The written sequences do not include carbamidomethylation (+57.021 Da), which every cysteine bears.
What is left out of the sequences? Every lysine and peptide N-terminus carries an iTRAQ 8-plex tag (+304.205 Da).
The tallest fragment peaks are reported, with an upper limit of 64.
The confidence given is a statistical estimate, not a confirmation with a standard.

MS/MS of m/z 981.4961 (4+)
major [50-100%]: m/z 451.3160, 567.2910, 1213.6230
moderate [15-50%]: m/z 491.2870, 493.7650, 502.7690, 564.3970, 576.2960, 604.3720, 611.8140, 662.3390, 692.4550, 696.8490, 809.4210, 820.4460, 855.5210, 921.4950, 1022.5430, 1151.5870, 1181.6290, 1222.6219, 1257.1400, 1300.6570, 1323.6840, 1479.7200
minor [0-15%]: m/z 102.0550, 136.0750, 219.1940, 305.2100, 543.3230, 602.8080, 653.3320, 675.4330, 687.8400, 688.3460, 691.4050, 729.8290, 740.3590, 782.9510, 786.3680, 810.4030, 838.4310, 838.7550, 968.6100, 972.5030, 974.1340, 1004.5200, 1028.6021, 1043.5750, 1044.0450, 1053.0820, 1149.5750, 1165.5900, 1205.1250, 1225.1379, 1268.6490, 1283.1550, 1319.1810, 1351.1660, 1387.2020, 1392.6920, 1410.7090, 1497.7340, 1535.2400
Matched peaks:
ion	m/z
immonium E	102.0550
immonium Y	136.0750
cleaved tag	305.2100
y1	451.3160
b1	491.2870
y2	564.3970
b2	604.3720
y3-NH3	675.4330
b3	691.4050
y3	692.4550
y10++	782.9510
y17+++	809.4210
b4	820.4460
y18+++	838.4310
y4	855.5210
b5	921.4950
y5	968.6100
b6-H2O	1004.5200
b6	1022.5430
b7	1151.5870
y17-CH4SO++	1181.6290
y17-NH3++	1205.1250
y17++	1213.6230
b8	1222.6219
y18-CH4SO++	1225.1379
y18++	1257.1400
y19++	1300.6570
y20-CH4SO++	1319.1810
b9	1323.6840
y20++	1351.1660
b10-H2O	1392.6920
b10	1410.7090
b11-H2O	1479.7200
b11	1497.7340
First choice: WISETTEATSSPNEM[+15.9949]VQFHAM[+15.9949]QLLYQIK
Estimated confidence: very high, 99%
Calculated mass: 3921.9742 Da | Share of listed intensity explained: 62% | Bond coverage: 17 of 27 | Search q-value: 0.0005 | Measured neutral mass: 3921.955 Da | Order not shown by the fragments: P12-F18, H19-L23

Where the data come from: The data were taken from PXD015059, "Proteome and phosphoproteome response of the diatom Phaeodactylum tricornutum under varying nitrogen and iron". Source species: Phaeodactylum tricornutum. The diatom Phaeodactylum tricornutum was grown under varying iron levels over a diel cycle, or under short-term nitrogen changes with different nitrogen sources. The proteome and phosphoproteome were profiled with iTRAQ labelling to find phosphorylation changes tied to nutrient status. Experimental condition: material: cells. Cleaved with trypsin. Instrument used: LTQ Orbitrap Velos.